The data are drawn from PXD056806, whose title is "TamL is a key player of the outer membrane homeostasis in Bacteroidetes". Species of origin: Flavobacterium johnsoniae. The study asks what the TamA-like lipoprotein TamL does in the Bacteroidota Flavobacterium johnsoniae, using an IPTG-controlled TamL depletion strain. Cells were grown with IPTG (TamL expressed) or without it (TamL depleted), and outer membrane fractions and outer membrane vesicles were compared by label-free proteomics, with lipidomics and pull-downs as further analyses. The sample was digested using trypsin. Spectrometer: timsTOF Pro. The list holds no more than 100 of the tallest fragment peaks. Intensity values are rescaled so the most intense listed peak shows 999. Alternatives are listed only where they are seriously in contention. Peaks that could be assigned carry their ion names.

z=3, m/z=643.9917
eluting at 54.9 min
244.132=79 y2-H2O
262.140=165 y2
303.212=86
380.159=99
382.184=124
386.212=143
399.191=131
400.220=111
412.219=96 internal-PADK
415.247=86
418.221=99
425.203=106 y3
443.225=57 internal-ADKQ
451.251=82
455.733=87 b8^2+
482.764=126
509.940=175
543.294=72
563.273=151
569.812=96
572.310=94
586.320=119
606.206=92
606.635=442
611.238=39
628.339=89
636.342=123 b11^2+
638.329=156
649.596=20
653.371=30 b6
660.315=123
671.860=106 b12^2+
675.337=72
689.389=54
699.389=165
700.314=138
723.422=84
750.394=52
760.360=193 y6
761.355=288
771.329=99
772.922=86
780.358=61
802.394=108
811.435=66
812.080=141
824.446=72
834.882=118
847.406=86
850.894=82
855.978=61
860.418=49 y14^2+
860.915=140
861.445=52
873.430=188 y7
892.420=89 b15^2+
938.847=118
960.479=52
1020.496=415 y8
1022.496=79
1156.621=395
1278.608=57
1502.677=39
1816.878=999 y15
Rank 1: LPADKQQEFLTAYYDK 99%
Molecular formula: C89H132N20O28; Calculated monoisotopic mass: 1928.9520 Da; Error: +0.7 ppm; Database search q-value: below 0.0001; Order not fixed by the main ion series: A3-Q6, Q7-E8